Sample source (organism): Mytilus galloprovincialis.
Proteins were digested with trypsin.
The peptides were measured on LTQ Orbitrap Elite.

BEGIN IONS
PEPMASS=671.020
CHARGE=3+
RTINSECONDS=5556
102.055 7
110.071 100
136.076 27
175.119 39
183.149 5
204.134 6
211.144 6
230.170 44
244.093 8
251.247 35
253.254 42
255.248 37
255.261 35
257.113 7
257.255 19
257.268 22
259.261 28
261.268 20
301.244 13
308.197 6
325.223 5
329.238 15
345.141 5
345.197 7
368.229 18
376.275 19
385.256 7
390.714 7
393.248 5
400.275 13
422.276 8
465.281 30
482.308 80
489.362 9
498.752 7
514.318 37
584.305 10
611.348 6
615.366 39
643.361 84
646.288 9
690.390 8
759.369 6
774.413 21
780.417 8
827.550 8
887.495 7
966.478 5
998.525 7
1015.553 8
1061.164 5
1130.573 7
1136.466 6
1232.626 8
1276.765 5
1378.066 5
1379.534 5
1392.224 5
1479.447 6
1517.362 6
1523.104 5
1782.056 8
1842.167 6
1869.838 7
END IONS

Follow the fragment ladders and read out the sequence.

Precursor: m/z 671.020; charge: 3+; neutral mass: 2010.038 Da.

Starting from water plus a proton (19.018), the y series reads from the C-terminus:
y1 175.119: +156.101 = R
y3 385.256: +210.137 = tentatively L/I + P, order unknown
y4 482.308: +97.052 = P
y5 611.348: +129.040 = E
y6 774.413: +163.065 = Y
y7 887.495: +113.082 = L/I
y8 1015.553: +128.058 = Q
y9 1130.573: +115.020 = D
Last y -> MH+ (whole peptide): 880.47 = an unread stretch

b ladder as read from the N-terminus, with a proton (1.007) as the base:
b1 329.238: +328.231 = V with the terminal +229.16
b2 400.275: +71.037 = A
b3 514.318: +114.043 = N
b4 643.361: +129.043 = E
b5 780.417: +137.056 = H

Across the two ladders, b 780.417 to the complement of y 1130.573: 101.06 = T

Result: (tmt)-VANEHTDQLYEP[210.137]R, incomplete where a mass is shown. Each L may be isoleucine.

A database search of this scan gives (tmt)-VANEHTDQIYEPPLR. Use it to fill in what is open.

210.137 = PL (calculated 210.137)
Peptide mass: 2010.037 Da (calculated).

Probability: 99%
Ion assignments: [(102.055, "immonium E"), (110.071, "immonium H"), (136.076, "immonium Y"), (175.119, "y1+"), (183.149, "int. PL-CO"), (211.144, "int. PL"), (230.170, "cleaved tag"), (244.093, "int. NE"), (301.244, "a1+"), (308.197, "int. PPL"), (329.238, "b1+"), (345.141, "int. TDQ"), (368.229, "y3-NH3+"), (385.256, "y3+"), (390.714, "b5++"), (400.275, "b2+"), (465.281, "y4-NH3+"), (482.308, "y4+"), (498.752, "b7++"), (514.318, "b3+"), (611.348, "y5+"), (615.366, "a4+"), (643.361, "b4+"), (774.413, "y6+"), (780.417, "b5+"), (887.495, "y7+"), (998.525, "y8-NH3+"), (1015.553, "y8+"), (1130.573, "y9+")]